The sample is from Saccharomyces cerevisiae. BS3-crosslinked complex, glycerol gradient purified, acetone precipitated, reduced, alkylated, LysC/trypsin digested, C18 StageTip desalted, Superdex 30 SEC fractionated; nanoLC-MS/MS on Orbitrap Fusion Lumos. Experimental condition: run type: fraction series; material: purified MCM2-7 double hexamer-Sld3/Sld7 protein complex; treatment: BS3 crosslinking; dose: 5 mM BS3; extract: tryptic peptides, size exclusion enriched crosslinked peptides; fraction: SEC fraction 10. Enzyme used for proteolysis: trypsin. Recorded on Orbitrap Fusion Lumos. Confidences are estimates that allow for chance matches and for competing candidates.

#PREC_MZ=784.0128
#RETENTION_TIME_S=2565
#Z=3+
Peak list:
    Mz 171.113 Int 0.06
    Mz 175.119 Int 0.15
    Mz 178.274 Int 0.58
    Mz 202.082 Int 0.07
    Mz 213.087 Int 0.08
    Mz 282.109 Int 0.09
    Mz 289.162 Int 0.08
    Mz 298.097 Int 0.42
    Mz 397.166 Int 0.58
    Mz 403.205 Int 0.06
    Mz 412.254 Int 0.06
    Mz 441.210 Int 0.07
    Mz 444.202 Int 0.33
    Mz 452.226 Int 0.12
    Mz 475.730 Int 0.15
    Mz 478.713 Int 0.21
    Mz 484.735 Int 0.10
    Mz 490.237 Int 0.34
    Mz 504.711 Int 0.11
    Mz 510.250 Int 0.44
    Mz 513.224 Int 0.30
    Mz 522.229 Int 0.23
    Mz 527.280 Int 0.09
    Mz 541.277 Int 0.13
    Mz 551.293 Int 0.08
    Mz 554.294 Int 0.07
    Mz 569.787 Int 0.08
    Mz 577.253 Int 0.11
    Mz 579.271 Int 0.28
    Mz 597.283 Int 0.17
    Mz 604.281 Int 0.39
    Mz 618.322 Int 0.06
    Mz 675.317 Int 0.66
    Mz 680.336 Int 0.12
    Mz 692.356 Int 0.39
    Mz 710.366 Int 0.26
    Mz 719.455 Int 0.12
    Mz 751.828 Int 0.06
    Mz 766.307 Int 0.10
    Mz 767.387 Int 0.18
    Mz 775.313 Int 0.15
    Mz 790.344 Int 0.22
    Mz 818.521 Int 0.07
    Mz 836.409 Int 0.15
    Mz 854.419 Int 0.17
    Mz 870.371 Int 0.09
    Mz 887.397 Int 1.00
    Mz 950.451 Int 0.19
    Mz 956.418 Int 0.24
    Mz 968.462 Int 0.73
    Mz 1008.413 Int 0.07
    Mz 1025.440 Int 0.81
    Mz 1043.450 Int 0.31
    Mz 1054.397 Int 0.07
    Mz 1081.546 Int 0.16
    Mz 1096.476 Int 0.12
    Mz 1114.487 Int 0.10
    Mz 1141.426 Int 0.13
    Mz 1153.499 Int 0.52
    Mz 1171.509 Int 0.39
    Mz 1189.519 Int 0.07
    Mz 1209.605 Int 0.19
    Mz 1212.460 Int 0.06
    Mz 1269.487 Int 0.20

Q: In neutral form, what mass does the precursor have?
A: Evaluating 3 × (m/z − 1.00728) gives 2349.017 Da.

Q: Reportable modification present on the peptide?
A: Yes, namely carbamidomethylation on C1 and phosphorylation on S14.

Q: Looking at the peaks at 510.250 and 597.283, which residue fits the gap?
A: The interval measures 87.033 and matches serine (S), residue mass 87.032.

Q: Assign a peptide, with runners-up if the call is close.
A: C(cam)HVISIGSNIGASS(ph)PDANSNNR - 98%

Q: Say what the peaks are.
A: y1 (175.119), y2 (289.162), y3 (403.205), y4 (490.237), y5 (604.281), y6 (675.317), y7 (790.344), y8 (887.397), y8^2 (444.202), y9 (1054.397), y10 (1141.426), y11 (1212.460), y12 (1269.487), b2 (298.097), b3 (397.166), b4 (510.250), b5 (597.283), b6 (710.366), b7 (767.387), b8 (854.419), b9 (968.462), b9^2 (484.735), b10 (1081.546), b10^2 (541.277), b11^2 (569.787), b12 (1209.605), y8-NH3 (870.371), y9-H3PO4 (956.418), y9-H3PO4^2 (478.713), y10-H3PO4 (1043.450), y10-H3PO4^2 (522.229), y11-H3PO4 (1114.487), y12-H3PO4 (1171.509), b5-H2O (579.271), b6-H2O (692.356), b8-H2O (836.409), b9-H2O (950.451), b9-H2O^2 (475.730), internal IG (171.113), internal SN (202.082), internal PD (213.087)

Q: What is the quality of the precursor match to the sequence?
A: Calculated m/z: 784.0129; error: -0.1 ppm.